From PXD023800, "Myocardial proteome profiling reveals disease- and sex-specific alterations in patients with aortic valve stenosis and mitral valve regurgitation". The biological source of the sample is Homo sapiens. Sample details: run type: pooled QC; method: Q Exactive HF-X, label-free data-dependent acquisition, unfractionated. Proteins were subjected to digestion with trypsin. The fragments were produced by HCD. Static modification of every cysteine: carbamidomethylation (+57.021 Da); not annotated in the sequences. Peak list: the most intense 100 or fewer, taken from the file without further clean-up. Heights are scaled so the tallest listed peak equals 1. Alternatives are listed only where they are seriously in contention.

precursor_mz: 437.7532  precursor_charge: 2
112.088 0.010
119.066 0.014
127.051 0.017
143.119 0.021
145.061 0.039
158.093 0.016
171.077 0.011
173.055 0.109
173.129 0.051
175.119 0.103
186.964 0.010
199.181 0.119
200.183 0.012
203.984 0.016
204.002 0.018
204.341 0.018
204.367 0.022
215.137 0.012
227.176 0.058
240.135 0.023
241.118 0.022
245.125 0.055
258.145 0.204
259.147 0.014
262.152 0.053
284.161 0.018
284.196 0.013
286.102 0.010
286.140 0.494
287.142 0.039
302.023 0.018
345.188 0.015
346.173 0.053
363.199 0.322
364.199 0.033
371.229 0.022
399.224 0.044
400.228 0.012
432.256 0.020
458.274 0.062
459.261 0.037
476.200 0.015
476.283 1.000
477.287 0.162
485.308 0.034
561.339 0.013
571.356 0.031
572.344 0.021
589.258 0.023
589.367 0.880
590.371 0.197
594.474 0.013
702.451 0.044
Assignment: DGLILTSR [99%]
PTMs: none | Chemical formula: C37H67N11O13 | Mass error: -0.2 ppm | Backbone bonds with an ion: 6 of 7 | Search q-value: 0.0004 | Measured neutral mass: 873.492 Da | Order not fixed by the main ion series: D1-G2
Peaks accounted for:
- 175.119: y1
- 262.152: y2
- 363.199: y3
- 476.283: y4
- 589.367: y5
- 702.451: y6
- 173.055: b2
- 286.140: b3
- 399.224: b4
- 158.093: y1-NH3
- 245.125: y2-NH3
- 345.188: y3-H2O
- 346.173: y3-NH3
- 458.274: y4-H2O
- 459.261: y4-NH3
- 571.356: y5-H2O
- 572.344: y5-NH3
- 145.061: a2
- 258.145: a3
- 371.229: a4
- 199.181: int. LI-CO
- 215.137: int. LT
- 227.176: int. LI
- 284.196: int. GLI
- 112.088: imm. R-NH3
- 200.183: int. LI-CO M+1
- 259.147: a3 M+1
- 287.142: b3 M+1
- 364.199: y3 M+1
- 400.228: b4 M+1
- 477.287: y4 M+1
- 590.371: y5 M+1